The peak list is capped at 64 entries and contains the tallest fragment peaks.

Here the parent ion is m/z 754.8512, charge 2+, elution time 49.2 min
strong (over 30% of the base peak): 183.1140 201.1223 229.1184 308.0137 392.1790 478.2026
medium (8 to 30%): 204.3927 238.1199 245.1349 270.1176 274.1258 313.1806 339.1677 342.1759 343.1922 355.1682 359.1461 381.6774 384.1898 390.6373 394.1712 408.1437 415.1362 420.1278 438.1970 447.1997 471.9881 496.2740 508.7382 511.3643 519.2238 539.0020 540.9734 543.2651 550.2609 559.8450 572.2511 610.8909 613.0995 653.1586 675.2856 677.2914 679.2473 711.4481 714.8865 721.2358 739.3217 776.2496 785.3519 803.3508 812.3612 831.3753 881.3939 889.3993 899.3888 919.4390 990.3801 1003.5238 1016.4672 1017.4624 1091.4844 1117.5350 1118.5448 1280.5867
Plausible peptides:
  VEYTPYEEGVHSV, probability 45%
Measured neutral mass: 1507.688 Da
Peak assignments: a2 at 201.1223, b2 at 229.1184, y3 at 342.1759, b3 at 392.1790, y9^2 at 508.7382, y10-H2O^2 at 550.2609, y9 at 1016.4672, y9 isotope at 1017.4624, y10 at 1117.5350, y10 isotope at 1118.5448, y11 at 1280.5867

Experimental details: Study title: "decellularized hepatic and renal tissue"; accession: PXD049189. Derived from Mus musculus. Protease: trypsin. For these measurements the instrument was impact II.